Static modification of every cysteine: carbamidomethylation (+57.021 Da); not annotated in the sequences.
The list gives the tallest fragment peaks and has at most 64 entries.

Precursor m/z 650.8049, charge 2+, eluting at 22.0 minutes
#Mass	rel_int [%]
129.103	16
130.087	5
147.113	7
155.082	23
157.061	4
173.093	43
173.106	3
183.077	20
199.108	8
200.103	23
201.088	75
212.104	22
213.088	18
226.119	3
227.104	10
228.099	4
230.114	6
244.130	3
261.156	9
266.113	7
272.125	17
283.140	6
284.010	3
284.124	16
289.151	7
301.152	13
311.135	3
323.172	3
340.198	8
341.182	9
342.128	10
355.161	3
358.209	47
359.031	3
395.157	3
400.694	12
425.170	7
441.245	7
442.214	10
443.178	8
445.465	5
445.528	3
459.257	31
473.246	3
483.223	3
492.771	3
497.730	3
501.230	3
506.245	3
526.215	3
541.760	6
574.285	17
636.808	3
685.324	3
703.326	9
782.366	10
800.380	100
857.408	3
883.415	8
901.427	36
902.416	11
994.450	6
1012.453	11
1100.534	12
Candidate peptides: {"AEAQTPEDTPNK": 0.99}
Chemical formula: C53H85N15O23
Monoisotopic mass: 1299.5943 Da
Precursor mass error: +0.7 ppm
Backbone bonds with an ion: 10 of 11
Protein match: Trans-Golgi network integral membrane protein 2 (TGOLN2, O43493)
Position in protein: 72-83
Organism: Homo sapiens
Ion assignments: 129.103 -> y1-H2O, 130.087 -> y1-NH3, 147.113 -> y1, 173.093 -> a2, 183.077 -> b2-H2O, 199.108 -> TP internal, 200.103 -> AQ internal, 201.088 -> b2, 212.104 -> PN internal, 227.104 -> PE internal, 230.114 -> QT internal, 244.130 -> a3, 261.156 -> y2, 272.125 -> b3, 283.140 -> AQT-H2O internal, 301.152 -> AQT internal, 340.198 -> y3-H2O, 341.182 -> y3-NH3, 342.128 -> PED internal, 358.209 -> y3, 400.694 -> y7++, 441.245 -> y4-H2O, 442.214 -> y8-H2O++, 443.178 -> TPED internal, 459.257 -> y4, 483.223 -> b5-H2O, 501.230 -> b5, 506.245 -> y9-H2O++, 541.760 -> y10-H2O++, 574.285 -> y5, 703.326 -> y6, 782.366 -> y7-H2O, 800.380 -> y7, 883.415 -> y8-H2O, 901.427 -> y8, 1012.453 -> y9-NH3, 1100.534 -> y10

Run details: Sample from Homo sapiens. Fragmentation | HCD.